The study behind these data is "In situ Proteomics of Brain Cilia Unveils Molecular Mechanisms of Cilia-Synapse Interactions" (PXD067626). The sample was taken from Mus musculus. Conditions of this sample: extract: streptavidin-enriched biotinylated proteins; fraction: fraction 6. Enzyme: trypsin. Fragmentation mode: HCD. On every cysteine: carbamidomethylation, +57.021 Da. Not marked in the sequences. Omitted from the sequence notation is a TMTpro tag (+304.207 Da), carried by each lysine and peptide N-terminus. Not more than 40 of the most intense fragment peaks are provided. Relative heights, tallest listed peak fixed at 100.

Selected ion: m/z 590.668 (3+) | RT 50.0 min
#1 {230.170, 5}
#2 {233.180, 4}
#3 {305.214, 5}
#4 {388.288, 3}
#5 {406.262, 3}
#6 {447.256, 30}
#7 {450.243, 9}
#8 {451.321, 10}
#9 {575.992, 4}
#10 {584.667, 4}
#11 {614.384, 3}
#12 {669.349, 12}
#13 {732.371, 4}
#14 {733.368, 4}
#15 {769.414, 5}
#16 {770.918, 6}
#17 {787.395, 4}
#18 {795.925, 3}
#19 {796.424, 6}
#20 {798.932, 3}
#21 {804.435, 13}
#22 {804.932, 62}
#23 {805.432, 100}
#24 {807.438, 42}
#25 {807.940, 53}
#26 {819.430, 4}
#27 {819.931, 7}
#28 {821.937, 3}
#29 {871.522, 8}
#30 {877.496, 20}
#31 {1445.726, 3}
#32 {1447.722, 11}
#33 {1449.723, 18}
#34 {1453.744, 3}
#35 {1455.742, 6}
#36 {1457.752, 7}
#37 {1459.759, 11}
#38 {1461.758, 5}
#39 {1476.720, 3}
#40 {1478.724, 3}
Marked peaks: 451.321 (y1 +K), 614.384 (y2 +Y), 871.522 (y5 +GSL), 406.262 (b1 +T), 584.667 (prec-H2O^3), 305.214 (intact tag)
Possible identities: {"TTVGVDGSLYK and a sodium ion in place of a proton (+21.982 Da), position not fixed by the fragments": "weak, 40%"}
Neutral mass: 1768.982 Da